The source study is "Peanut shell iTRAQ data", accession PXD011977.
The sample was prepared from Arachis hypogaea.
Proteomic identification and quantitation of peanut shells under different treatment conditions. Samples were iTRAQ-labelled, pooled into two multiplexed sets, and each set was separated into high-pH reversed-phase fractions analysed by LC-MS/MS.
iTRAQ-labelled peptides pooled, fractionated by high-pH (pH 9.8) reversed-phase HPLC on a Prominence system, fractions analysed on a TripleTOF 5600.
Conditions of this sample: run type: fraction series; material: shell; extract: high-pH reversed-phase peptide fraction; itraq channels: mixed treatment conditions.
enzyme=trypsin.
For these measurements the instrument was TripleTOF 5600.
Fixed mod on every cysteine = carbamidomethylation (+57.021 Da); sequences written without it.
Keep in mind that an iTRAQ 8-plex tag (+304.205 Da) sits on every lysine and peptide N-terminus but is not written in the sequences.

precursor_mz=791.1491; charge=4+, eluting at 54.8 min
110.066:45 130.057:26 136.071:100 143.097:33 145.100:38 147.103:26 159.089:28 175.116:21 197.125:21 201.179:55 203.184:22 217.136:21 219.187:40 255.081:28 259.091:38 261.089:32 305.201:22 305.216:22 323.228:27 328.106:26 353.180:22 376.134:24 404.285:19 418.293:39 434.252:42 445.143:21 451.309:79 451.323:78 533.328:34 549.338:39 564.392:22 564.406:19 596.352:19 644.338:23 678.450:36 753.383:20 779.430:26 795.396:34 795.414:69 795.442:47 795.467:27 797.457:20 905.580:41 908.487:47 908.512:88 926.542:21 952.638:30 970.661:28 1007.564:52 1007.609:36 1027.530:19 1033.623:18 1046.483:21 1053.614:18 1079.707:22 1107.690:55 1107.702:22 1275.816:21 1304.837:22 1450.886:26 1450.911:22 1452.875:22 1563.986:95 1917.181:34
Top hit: EVFDLVMEDSVSETNEQLNNLK (0.90)
Molecular formula: C122[13C]14H221N33[15N]2O48S
Precursor mass error: -12.2 ppm
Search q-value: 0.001
Source protein: Trafficking protein particle complex subunit 11 domain-containing protein (Ahy_A01g003821, A0A445EU04)
Position in protein: 556-577
Species: Arachis hypogaea
Order not shown by the fragments: F3-D4, M7-E16, L18-N19
Marked peaks:
* 305.216 = intact tag
* 434.252 = b_1
* 451.323 = y_1
* 533.328 = b_2
* 564.406 = y_2
* 678.450 = y_3
* 795.414 = b_4
* 905.580 = y_5
* 908.512 = b_5
* 1007.564 = b_6
* 1033.623 = y_6